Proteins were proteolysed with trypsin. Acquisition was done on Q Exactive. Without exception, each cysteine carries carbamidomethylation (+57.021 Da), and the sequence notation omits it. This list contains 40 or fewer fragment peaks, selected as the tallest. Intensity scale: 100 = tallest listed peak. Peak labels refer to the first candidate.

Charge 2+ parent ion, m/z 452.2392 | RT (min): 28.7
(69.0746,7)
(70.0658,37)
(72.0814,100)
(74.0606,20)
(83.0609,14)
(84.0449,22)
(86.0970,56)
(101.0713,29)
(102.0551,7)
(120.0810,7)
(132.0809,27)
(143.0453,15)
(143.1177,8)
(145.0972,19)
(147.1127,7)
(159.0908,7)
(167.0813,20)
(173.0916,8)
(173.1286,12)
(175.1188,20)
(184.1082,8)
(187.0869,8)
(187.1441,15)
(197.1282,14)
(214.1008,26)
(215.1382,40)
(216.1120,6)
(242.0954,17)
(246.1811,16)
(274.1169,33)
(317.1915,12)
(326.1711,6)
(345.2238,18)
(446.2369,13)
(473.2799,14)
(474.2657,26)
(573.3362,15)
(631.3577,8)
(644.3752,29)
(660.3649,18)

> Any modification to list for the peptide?
No, none to report.

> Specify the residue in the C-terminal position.
R, that is, arginine.

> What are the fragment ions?
- y1 +R, 175.1188
- y3 +IG, 345.2238
- y4 +E, 474.2657
- y5 +V, 573.3362
- y6 +A, 644.3752
- b2-H2O, 242.0954
- a1, 101.0713
- imm. V, 72.0814
- imm. E-H2O, 84.0449
- imm. L/I, 86.0970
- imm. E, 102.0551

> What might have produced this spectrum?
QMAVEIGR
Probability: 0.99

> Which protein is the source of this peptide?
CTP synthase (pyrG, P0A7E7), residues 159 to 166.

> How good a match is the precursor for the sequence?
Calculation gives m/z 452.2395, hence an error of -0.6 ppm.

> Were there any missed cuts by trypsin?
Count: 0.